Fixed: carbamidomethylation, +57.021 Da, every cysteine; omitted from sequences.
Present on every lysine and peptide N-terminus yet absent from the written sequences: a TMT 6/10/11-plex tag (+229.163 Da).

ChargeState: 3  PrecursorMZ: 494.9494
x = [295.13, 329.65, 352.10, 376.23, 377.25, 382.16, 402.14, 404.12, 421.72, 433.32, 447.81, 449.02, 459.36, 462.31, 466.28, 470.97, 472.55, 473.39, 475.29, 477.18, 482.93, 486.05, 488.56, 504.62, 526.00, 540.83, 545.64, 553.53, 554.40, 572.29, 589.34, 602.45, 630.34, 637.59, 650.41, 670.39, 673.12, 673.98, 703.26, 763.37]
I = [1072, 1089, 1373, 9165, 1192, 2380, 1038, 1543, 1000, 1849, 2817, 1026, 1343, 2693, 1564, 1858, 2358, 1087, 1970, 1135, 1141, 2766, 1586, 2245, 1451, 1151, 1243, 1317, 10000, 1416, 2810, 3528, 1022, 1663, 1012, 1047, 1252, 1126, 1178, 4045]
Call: YQELMNVK - 99%
PTMs: only the fixed ones; Bond coverage: 5 of 7; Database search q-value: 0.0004; Neutral mass: 1481.826 Da; Residues the ladder does not order: Y1-E3
Ion assignments:
y1 376.23
y2 475.29
y3 589.34
b3 650.41
b4 763.37
b4 2+ 382.16
b5 2+ 447.81
b6 2+ 504.62
b7 2+ 554.40
y1 isotope 377.25

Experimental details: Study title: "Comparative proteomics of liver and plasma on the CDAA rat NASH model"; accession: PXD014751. The sample comes from Rattus norvegicus. Sample conditions: strain: Han Wistar (RjHan:WI); time: 12 weeks on diet; diet: CDAA and CSAA animals mixed in one TMT plex. The digest was prepared with trypsin. Fragment spectra were generated by CID and measured on Orbitrap Fusion Lumos. The fragment scans are low resolution (about ±0.5 m/z).